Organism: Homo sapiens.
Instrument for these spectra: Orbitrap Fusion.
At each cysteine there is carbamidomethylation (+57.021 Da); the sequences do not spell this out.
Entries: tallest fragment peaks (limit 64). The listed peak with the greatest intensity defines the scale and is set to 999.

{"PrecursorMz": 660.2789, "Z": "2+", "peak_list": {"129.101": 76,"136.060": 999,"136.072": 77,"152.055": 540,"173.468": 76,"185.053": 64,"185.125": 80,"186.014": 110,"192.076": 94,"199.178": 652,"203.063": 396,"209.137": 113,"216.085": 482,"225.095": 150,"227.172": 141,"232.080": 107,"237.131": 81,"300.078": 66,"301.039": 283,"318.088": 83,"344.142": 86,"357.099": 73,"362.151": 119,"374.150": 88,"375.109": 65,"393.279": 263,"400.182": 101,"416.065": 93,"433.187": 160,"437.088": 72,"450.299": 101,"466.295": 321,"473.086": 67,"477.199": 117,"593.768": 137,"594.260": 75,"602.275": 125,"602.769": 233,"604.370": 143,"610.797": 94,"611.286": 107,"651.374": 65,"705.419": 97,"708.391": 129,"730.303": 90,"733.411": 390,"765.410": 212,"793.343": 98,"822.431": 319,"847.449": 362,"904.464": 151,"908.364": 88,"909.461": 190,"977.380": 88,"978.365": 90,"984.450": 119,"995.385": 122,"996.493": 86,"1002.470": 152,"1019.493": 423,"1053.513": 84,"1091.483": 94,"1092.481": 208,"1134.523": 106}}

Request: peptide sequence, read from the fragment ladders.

Precursor record: m/z 660.2789 | charge 2+ | neutral mass 1318.543 Da.

For the y series, read from the C-terminus and start from water plus a proton (19.018):
y1 186.014: +166.996 = S(+79.97)
y2 301.039: +115.025 = D
y3 416.065: +115.026 = D
y4 473.086: +57.021 = G
Difference between MH+ and the last y ion: 846.46 = residues not identified by this step

b-ion ladder, read starting at the N-terminus, from a single proton (1.007):
b2 227.172: +226.165 = possibly L/I + L/I
b3 393.279: +166.107 = R(+10.01)
b4 450.299: +57.020 = G
b6 604.370: +154.071 = a mass that would fit G + P
b7 733.411: +129.041 = E
b8 847.449: +114.038 = N
b9 904.464: +57.015 = G
b10 1019.493: +115.029 = D
b11 1134.523: +115.030 = D
From the last b ion to the whole peptide (MH+ - H2O): 167.02 = S(+79.97)

The steps fix [gap 226.165]R[Label:13C(6)15N(4)]G[gap 154.071]ENGDDS[Phospho], where a mass stands for residues that they leave open.

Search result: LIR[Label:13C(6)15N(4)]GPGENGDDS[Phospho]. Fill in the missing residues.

226.165: LI, 226.168 by calculation
154.071: PG, 154.074 by calculation
Peptide mass: 1318.543 Da (calculated).

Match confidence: 99%
Marked peaks: a2 at 199.178, b10 at 1019.493, y2-H3PO4 at 203.063, b7 at 733.411, b8 at 847.449, y2 at 301.039, b3 at 393.279, b10-NH3 at 1002.470, b9 at 904.464, b6 at 604.370, b2 at 227.172, y10-H3PO4 at 995.385, y1 at 186.014, parent-H3PO4++ at 611.286, b11 at 1134.523, b4 at 450.299, a7 at 705.419, y3 at 416.065, y3-H3PO4 at 318.088, y4 at 473.086, y4-H3PO4 at 375.109